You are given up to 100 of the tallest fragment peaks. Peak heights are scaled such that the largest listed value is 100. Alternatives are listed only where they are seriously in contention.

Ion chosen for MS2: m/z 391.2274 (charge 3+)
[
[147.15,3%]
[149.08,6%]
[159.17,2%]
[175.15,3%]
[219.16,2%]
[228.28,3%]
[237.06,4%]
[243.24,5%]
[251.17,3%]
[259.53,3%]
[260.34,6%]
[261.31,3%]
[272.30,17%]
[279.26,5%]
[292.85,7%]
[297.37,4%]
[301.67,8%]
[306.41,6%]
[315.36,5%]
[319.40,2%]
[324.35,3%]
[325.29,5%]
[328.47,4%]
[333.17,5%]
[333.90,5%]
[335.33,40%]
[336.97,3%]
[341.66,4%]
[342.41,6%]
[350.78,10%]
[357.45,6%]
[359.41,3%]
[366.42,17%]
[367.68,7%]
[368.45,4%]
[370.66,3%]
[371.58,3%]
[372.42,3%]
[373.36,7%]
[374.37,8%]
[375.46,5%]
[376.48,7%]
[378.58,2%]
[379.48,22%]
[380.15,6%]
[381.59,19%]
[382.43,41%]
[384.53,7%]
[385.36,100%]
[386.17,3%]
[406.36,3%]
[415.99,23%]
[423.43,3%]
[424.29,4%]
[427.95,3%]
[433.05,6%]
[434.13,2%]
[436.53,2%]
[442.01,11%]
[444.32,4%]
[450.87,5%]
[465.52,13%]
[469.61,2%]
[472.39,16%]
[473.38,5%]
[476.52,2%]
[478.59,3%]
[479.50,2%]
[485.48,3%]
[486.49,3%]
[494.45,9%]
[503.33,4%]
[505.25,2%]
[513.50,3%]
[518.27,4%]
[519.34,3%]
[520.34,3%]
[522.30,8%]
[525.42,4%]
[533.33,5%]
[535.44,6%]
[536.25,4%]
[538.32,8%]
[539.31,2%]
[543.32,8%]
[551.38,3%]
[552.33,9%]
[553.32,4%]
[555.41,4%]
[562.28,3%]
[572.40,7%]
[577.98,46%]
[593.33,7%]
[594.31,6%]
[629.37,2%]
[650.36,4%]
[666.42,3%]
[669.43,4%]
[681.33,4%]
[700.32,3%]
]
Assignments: y1 +K (147.15), y3 +VK (374.37), y5²⁺ +EV (301.67), y6²⁺ +E (366.42), y7²⁺ +V (415.99), y8²⁺ +V (465.52), y9²⁺ +N (522.30), b5-H2O (552.33), precursor-H2O³⁺ (385.36), b5-H2O 13C (553.32)
Rank 1: QNVVEEVVKK
Estimated probability: 0.99
Elemental formula: C51H90N14O17
Calculated mass: 1170.6608 Da
Precursor mass error: -0.4 ppm
Measured neutral mass: 1170.660 Da

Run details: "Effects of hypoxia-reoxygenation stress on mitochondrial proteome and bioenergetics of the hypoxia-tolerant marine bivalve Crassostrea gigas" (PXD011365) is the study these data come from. Sample from Magallana gigas. Conditions of this sample: material: gill mitochondria; extract: phosphoprotein-enriched mitochondrial proteins. Proteolysis was carried out with trypsin. Low-resolution MS/MS; allow 0.5 m/z on fragment masses.